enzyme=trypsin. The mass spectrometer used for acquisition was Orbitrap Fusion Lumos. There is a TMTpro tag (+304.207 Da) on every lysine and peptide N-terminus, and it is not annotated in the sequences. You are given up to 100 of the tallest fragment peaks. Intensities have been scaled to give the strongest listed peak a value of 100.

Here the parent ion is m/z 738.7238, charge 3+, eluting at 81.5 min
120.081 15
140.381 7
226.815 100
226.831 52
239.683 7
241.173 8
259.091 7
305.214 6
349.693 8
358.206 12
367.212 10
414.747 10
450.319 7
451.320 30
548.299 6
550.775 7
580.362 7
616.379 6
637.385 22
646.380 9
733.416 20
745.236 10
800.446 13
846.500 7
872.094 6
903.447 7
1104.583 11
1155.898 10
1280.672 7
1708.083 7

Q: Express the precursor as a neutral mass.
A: Multiplying (m/z − 1.00728) by 3 gives a neutral mass of 2213.150 Da.

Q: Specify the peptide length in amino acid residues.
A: The peptide has 14 residues.

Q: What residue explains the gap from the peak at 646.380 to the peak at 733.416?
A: The residue mass of serine (S) is 87.032, which matches the gap of 87.036.

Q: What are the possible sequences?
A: GGINSLEEFYYGEK, 0.99

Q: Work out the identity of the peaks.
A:
mz,ion
120.081,Imm-F
305.214,whole tag
451.320,y1
580.362,y2
637.385,y3
646.380,b4
733.416,b5
800.446,y4
846.500,b6
1104.583,b8

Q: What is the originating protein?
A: Uncharacterized protein (Bd0740, Q6MPV0), residues 42 to 55.

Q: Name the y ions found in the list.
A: y1, y2, y3 and y4.

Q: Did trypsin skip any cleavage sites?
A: No site was missed.

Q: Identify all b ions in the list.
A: b4, b5, b6 and b8.